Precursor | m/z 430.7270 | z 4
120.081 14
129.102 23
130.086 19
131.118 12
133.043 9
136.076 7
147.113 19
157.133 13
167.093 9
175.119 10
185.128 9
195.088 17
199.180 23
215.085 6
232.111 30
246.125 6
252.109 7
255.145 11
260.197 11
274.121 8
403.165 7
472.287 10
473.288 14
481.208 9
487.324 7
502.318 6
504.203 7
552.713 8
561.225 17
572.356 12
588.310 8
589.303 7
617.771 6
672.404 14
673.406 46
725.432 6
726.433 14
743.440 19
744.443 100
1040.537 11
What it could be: {"ILC(cam)VGHGEETHNLLK": "90%"}
PTMs: carbamidomethylation on C3 | Calculated monoisotopic mass: 1718.8774 Da | Cleavages seen: 6 of 14 | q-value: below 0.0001 | Precursor neutral mass: 1718.879 Da | Order not fixed by the main ion series: I1-G5, G7-E9, T10-H11, N12-L13
Annotation:
m/z 147.113: y1
m/z 260.197: y2
m/z 487.324: y4
m/z 725.432: y6
m/z 1040.537: y9
m/z 589.303: y10^2
m/z 129.102: y1-18
m/z 130.086: y1-17
m/z 199.180: a2
m/z 133.043: immonium C(cam)

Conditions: The sample was obtained from Ovis aries. Label-free shotgun proteomics of sperm from tropically adapted hair rams classified as high or low semen freezability based on the loss of post-thaw motility. Each ram contributed two pooled sperm samples, from odd- and even-numbered collection days, each run in technical duplicate. The aim was to find proteins linked to sperm cryotolerance. Conditions of this sample: strain: hair sheep. Digested with trypsin. The instrument used was Q Exactive Plus.